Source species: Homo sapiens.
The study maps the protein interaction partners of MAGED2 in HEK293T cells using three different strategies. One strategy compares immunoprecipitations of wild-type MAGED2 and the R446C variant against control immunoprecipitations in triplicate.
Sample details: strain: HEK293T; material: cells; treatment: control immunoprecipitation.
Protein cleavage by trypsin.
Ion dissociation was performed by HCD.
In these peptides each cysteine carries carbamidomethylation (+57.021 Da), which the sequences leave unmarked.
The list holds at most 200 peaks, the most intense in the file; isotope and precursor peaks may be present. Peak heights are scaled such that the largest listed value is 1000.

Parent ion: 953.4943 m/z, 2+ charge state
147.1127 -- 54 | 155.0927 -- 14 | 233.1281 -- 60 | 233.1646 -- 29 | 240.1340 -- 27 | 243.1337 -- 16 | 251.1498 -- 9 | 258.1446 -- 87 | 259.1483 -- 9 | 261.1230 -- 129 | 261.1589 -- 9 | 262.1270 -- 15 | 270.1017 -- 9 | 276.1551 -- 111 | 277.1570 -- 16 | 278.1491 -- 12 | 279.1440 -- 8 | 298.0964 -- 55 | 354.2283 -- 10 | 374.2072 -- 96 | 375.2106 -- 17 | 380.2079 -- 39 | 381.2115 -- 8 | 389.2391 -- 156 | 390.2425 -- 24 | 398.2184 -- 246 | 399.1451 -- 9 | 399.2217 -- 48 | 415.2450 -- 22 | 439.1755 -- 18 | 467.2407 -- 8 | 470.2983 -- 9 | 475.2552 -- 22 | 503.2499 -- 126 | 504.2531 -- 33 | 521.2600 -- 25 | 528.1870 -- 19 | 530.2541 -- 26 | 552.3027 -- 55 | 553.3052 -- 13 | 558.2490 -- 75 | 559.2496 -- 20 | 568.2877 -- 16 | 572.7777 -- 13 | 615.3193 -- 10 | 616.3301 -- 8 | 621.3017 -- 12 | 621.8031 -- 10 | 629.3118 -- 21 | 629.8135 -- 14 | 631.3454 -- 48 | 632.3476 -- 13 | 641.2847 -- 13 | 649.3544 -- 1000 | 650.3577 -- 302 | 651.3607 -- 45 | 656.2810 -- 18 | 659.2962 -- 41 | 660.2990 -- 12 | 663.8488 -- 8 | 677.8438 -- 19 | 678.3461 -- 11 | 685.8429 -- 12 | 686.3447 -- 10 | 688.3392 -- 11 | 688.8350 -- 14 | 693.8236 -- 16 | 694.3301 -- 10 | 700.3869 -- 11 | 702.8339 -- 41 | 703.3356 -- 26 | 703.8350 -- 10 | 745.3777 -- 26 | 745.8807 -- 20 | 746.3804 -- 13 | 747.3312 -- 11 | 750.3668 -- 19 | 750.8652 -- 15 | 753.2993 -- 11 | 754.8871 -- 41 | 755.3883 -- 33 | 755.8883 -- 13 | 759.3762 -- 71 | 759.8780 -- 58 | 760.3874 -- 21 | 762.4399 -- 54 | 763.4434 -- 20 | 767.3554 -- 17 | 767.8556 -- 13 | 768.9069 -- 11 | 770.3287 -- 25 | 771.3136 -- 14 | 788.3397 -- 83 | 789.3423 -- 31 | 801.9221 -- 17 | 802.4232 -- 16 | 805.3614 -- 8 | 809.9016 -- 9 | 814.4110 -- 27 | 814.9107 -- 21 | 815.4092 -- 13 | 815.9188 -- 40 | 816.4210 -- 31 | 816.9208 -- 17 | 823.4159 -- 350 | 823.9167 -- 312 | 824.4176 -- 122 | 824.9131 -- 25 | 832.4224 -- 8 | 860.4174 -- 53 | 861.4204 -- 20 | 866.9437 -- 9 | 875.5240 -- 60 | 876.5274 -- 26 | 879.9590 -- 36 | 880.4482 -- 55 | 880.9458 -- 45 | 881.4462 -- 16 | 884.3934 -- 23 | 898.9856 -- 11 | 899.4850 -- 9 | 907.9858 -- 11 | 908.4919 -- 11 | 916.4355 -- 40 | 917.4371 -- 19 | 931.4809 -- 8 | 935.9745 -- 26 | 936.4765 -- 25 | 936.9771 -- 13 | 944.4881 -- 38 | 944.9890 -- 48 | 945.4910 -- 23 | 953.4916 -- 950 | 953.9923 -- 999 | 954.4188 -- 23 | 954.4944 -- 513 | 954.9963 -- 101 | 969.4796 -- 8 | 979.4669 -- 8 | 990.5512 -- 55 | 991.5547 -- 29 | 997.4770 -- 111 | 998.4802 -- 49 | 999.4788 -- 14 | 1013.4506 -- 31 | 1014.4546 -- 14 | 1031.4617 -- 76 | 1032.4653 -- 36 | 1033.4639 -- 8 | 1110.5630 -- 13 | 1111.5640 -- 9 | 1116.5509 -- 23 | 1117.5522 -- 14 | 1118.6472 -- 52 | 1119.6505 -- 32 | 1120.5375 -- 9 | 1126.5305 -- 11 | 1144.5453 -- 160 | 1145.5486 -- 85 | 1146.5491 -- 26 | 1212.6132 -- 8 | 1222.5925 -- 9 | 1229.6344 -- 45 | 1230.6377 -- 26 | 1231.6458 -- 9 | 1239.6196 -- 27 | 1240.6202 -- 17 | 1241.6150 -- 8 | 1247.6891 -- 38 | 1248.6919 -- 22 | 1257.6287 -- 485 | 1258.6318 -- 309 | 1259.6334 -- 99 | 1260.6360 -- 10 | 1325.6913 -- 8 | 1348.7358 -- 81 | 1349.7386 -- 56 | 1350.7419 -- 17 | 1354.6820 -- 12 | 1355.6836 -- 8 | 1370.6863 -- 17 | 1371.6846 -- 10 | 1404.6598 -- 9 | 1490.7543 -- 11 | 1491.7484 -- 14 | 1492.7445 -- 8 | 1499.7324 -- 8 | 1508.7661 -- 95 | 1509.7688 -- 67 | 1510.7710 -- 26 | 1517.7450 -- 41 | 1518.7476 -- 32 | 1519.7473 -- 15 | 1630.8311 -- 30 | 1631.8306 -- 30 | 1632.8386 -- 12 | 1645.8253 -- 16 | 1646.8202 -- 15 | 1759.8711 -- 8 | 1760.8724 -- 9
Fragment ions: y1 +K = 147.1127; y2 +E = 276.1551; y3 +L = 389.2391; y4 +Y = 552.3027; y5 +P = 649.3544; y6 +I = 762.4399; y7 +L = 875.5240; y8 +D = 990.5512; y9 +K = 1118.6472; y10 +E = 1247.6891; y11 +T = 1348.7358; y12 +C = 1508.7661; y12^2 = 754.8871; y13 +H = 1645.8253; y13^2 = 823.4159; y14^2 +L = 879.9590; b2 +FL = 261.1589; b3 +H = 398.2184; b4 +C = 558.2490; b5 +T = 659.2962; b6 +E = 788.3397; b7 +K = 916.4355; b8 +D = 1031.4617; b9 +L = 1144.5453; b9^2 = 572.7777; b10 +I = 1257.6287; b11 +P = 1354.6820; b11^2 = 677.8438; b12 +Y = 1517.7450; b12^2 = 759.3762; b13 +L = 1630.8311; b13^2 = 815.9188; b14 +E = 1759.8711; b14^2 = 880.4482; y2-H2O = 258.1446; y5-H2O = 631.3454; y12-H2O = 1490.7543; y12-NH3 = 1491.7484; y13-H2O^2 = 814.4110; b3-H2O = 380.2079; b5-H2O = 641.2847; b6-H2O = 770.3287; b8-H2O = 1013.4506; b9-H2O = 1126.5305; b10-H2O = 1239.6196; b12-H2O = 1499.7324; b12-H2O^2 = 750.3668; a2 = 233.1646; a4 = 530.2541; a9 = 1116.5509; a10 = 1229.6344; p-H2O^2 = 944.4881; p^2 = 953.4916; int(PY-CO) = 233.1281; int(LE) = 243.1337; int(LH) = 251.1498; int(PY) = 261.1230; int(HC-CO) = 270.1017; int(YL) = 277.1570; int(HC) = 298.0964; int(IPY) = 374.2072; int(HCT) = 399.1451; int(KDLI) = 470.2983; int(PYLE) = 503.2499; int(HCTE) = 528.1870; y2-H2O isotope = 259.1483; int(PY) isotope = 262.1270; int(IPY) isotope = 375.2106; b3-H2O isotope = 381.2115; y3 isotope = 390.2425; b3 isotope = 399.2217; int(PYLE) isotope = 504.2531; y4 isotope = 553.3052; b4 isotope = 559.2496; y5-H2O isotope = 632.3476; y5 isotope = 650.3577; y5 2nd isotope = 651.3607; b5 isotope = 660.2990; b11^2 isotope = 678.3461; b12-H2O^2 isotope = 750.8652; y12^2 isotope = 755.3883; y12^2 2nd isotope = 755.8883; b12^2 isotope = 759.8780; y6 isotope = 763.4434; b6 isotope = 789.3423; y13-H2O^2 isotope = 814.9107; y13-H2O^2 2nd isotope = 815.4092; b13^2 isotope = 816.4210; b13^2 2nd isotope = 816.9208; y13^2 isotope = 823.9167; y13^2 2nd isotope = 824.4176; y13^2 3rd isotope = 824.9131; y7 isotope = 876.5274; b14^2 isotope = 880.9458; b14^2 2nd isotope = 881.4462; b7 isotope = 917.4371; p-H2O^2 isotope = 944.9890; p-H2O^2 2nd isotope = 945.4910; p^2 isotope = 953.9923; p^2 2nd isotope = 954.4944; p^2 3rd isotope = 954.9963; y8 isotope = 991.5547; b8-H2O isotope = 1014.4546; b8 isotope = 1032.4653; b8 2nd isotope = 1033.4639; a9 isotope = 1117.5522; y9 isotope = 1119.6505; b9 isotope = 1145.5486; b9 2nd isotope = 1146.5491; a10 isotope = 1230.6377; a10 2nd isotope = 1231.6458; b10-H2O isotope = 1240.6202; b10-H2O 2nd isotope = 1241.6150; y10 isotope = 1248.6919; b10 isotope = 1258.6318; b10 2nd isotope = 1259.6334; b10 3rd isotope = 1260.6360; y11 isotope = 1349.7386; y11 2nd isotope = 1350.7419; b11 isotope = 1355.6836; y12-NH3 isotope = 1492.7445; y12 isotope = 1509.7688; y12 2nd isotope = 1510.7710; b12 isotope = 1518.7476; b12 2nd isotope = 1519.7473; b13 isotope = 1631.8306; b13 2nd isotope = 1632.8386; y13 isotope = 1646.8202; b14 isotope = 1760.8724
First choice: FLHCTEKDLIPYLEK
Match probability: 0.99
Other contenders: none
Modified residues: only the fixed ones
Chemical formula: C88H136N20O25S
Theoretical neutral mass: 1904.9706 Da
Precursor error: +1.8 ppm
Intensity explained: 89%
Cleavages seen: 14 of 14
From protein: U5 small nuclear ribonucleoprotein 200 kDa helicase (SNRNP200, O75643)
Residues: 1589-1603
Organism: Homo sapiens
Measured neutral mass: 1904.974 Da